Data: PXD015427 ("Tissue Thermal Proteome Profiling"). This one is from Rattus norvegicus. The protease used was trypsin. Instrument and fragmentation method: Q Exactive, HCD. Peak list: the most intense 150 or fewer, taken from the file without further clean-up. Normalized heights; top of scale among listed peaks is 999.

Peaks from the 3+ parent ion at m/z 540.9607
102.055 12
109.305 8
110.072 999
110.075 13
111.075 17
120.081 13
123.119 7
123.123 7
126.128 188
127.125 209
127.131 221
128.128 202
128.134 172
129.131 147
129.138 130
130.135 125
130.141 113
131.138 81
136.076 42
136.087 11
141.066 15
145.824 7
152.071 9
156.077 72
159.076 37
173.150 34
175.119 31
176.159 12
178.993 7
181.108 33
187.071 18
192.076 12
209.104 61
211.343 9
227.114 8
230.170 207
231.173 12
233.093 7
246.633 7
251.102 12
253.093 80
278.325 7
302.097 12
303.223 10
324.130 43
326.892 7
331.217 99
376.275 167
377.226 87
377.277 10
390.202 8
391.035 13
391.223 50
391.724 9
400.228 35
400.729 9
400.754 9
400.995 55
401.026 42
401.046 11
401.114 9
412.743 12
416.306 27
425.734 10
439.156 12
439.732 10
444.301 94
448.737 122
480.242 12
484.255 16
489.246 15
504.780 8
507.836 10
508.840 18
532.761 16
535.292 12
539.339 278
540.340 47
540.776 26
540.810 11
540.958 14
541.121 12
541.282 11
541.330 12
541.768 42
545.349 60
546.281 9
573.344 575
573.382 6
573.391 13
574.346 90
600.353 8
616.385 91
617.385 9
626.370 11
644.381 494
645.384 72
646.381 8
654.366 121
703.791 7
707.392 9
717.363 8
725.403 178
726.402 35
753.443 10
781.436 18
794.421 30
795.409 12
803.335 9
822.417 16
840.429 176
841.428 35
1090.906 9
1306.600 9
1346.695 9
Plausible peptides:
1) (+229.16)-TIEAHN(+0.98)ADYK(+229.16) [confident, 99%]
Formula: C66[13C]8H115N15[15N]2O23; Monoisotopic mass: 1619.8561 Da; Precursor error: +2.6 ppm; Taxon: Rattus norvegicus; Neutral mass: 1619.860 Da; Residues whose order the peaks leave open: none
What each peak is:
- 102.055: immonium E
- 110.072: immonium H
- 111.075: immonium H isotope
- 126.128: reporter ion
- 127.125: reporter ion
- 127.131: reporter ion
- 128.128: reporter ion
- 128.134: reporter ion
- 129.131: reporter ion
- 129.138: reporter ion
- 130.135: reporter ion
- 130.141: reporter ion
- 131.138: reporter ion
- 136.076: immonium Y
- 159.076: int N(+0.98)A-CO
- 181.108: int AH-CO
- 187.071: int N(+0.98)A
- 209.104: int AH
- 230.170: whole tag
- 231.173: whole tag isotope
- 253.093: int HN(+0.98)
- 302.097: int N(+0.98)AD
- 303.223: a1
- 324.130: int AHN(+0.98)
- 331.217: b1
- 376.275: y1
- 377.277: y1 isotope
- 391.223: b5++
- 391.724: b5++ isotope
- 416.306: a2
- 439.156: int HN(+0.98)AD
- 439.732: b6-H2O++
- 444.301: b2
- 448.737: b6++
- 480.242: y6-H2O++
- 484.255: b7++
- 489.246: y6++
- 532.761: b8-H2O++
- 539.339: y2
- 540.340: y2 isotope
- 540.958: precursor+++
- 545.349: a3
- 573.344: b3
- 574.346: b3 isotope
- 616.385: a4
- 617.385: a4 isotope
- 626.370: b4-H2O
- 644.381: b4
- 645.384: b4 isotope
- 654.366: y3
- 707.392: y4-H2O
- 725.403: y4
- 726.402: y4 isotope
- 753.443: a5
- 781.436: b5
- 822.417: y5-H2O
- 840.429: y5
- 841.428: y5 isotope